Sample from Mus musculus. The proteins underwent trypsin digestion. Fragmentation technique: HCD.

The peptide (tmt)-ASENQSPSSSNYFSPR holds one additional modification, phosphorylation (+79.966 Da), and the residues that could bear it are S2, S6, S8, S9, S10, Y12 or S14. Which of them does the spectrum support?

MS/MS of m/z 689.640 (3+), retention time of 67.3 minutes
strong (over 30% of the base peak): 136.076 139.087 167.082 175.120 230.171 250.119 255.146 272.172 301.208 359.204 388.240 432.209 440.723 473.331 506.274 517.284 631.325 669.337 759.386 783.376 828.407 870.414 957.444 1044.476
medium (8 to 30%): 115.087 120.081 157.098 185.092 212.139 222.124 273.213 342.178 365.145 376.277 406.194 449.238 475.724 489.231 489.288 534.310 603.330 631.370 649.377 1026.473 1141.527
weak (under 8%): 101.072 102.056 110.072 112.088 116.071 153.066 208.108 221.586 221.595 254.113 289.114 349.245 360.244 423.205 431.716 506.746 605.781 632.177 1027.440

The site is S6, that is, (tmt)-ASENQS(ph)PSSSNYFSPR. y9 at 1044.476 and y10 at 1141.527: consistent with S6, not with S8. With the modification on S6 there is a fit to y8 at 957.444, y9 at 1044.476 and y10 at 1141.527; with it on S9 there is not. The site that agrees with b2 at 388.240, b3 at 517.284 and b4 at 631.325 is S6 and not S2.

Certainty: 99%
Interpreted peaks: immonium Q at 101.07 | immonium E at 102.06 | immonium R-NH3 at 112.09 | immonium F at 120.08 | immonium Y at 136.08 | int PS-CO at 157.10 | int PS-H2O at 167.08 | y1 at 175.12 | int PS at 185.09 | intact tag at 230.17 | y2-NH3 at 255.15 | y2 at 272.17 | a1 at 273.21 | int SSN at 289.11 | b1 at 301.21 | y3-NH3 at 342.18 | y3 at 359.20 | a2 at 360.24 | int SNY at 365.15 | b2 at 388.24 | a3 at 489.29 | y4 at 506.27 | b3 at 517.28 | a4 at 603.33 | y11-H3PO4(2+) at 605.78 | b4 at 631.33 | y5 at 669.34 | b5 at 759.39 | y6 at 783.38 | b6-H3PO4 at 828.41 | y7 at 870.41 | y8 at 957.44 | y9-H2O at 1026.47 | y9-NH3 at 1027.44 | y9 at 1044.48 | y10 at 1141.53